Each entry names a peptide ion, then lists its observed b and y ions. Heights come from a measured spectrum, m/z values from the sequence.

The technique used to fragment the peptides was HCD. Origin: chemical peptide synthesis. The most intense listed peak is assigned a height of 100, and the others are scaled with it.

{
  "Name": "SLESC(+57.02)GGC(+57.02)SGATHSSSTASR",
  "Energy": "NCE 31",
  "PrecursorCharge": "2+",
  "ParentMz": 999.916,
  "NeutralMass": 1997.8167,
  "mz": [175.119, 201.123, 262.151, 330.166, 333.188, 417.198, 434.236, 521.268, 608.300, 654.784, 683.294, 695.332, 711.805, 783.301, 791.820, 832.391, 835.336, 851.302, 899.858, 933.438, 956.400, 1004.476, 1061.497, 1148.529, 1167.441, 1304.499, 1308.560, 1365.581, 1422.603, 1582.633, 1669.665],
  "intensity": [21, 44, 15, 23, 19, 15, 21, 24, 46, 9, 14, 100, 18, 7, 33, 70, 54, 7, 41, 58, 10, 27, 46, 54, 6, 10, 20, 33, 56, 17, 23],
  "ann": ["y1", "b2", "y2", "b3", "y3", "b4", "y4", "y5", "y6", "y13++", "y14++", "y7", "y15++", "b16++", "y16++", "y8", "y17++", "b8", "y18++", "y9", "y19++", "y10", "y11", "y12", "b12", "b13", "y13", "y14", "y15", "y16", "y17"]
}

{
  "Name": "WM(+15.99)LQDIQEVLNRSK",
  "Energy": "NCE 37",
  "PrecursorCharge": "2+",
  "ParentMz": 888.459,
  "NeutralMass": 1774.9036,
  "mz": [147.113, 334.122, 390.246, 447.206, 504.289, 617.373, 716.441, 845.484, 973.543, 1086.627, 1201.654, 1329.712],
  "intensity": [30, 100, 9, 16, 42, 46, 47, 68, 84, 50, 51, 27],
  "ann": ["y1", "b2", "y3", "b3", "y4", "y5", "y6", "y7", "y8", "y9", "y10", "y11"]
}

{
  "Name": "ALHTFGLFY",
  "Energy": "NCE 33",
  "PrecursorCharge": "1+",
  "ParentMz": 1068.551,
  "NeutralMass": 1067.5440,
  "mz": [322.187, 329.150, 423.235, 570.303, 627.325, 646.324, 740.409, 884.430, 887.477],
  "intensity": [100, 8, 59, 17, 71, 3, 55, 17, 22],
  "ann": ["b3", "y2", "b4", "b5", "b6", "y5", "b7", "y7", "b8"]
}

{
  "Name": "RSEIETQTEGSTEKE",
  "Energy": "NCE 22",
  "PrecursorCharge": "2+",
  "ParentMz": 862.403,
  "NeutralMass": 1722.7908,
  "mz": [276.155, 373.183, 405.198, 486.267, 506.246, 566.267, 609.784, 615.310, 650.299, 716.357, 724.829, 779.342, 788.876, 844.416, 880.389, 945.464, 1074.506, 1109.496, 1131.528, 1218.560, 1238.538, 1319.607, 1448.650],
  "intensity": [100, 13, 23, 23, 20, 13, 10, 57, 70, 23, 17, 20, 77, 87, 37, 33, 83, 20, 17, 10, 10, 20, 73],
  "ann": ["y2", "b3", "y3", "b4", "y4", "b10++", "b11++", "b5", "y6", "b6", "b13++", "y7", "b14++", "b7", "y8", "b8", "b9", "y10", "b10", "b11", "y11", "b12", "b13"]
}

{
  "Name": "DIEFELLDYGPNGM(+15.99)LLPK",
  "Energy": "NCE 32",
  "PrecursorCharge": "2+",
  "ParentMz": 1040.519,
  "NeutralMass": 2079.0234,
  "mz": [147.113, 229.118, 244.166, 357.250, 358.161, 470.334, 505.229, 634.272, 674.391, 747.356, 860.440, 885.486, 942.508, 1105.571, 1220.598, 1333.682, 1446.766, 1575.809],
  "intensity": [17, 36, 100, 14, 61, 7, 31, 43, 6, 34, 11, 30, 60, 29, 38, 21, 12, 10],
  "ann": ["y1", "b2", "y2", "y3", "b3", "y4", "b4", "b5", "y6", "b6", "b7", "y8", "y9", "y10", "y11", "y12", "y13", "y14"]
}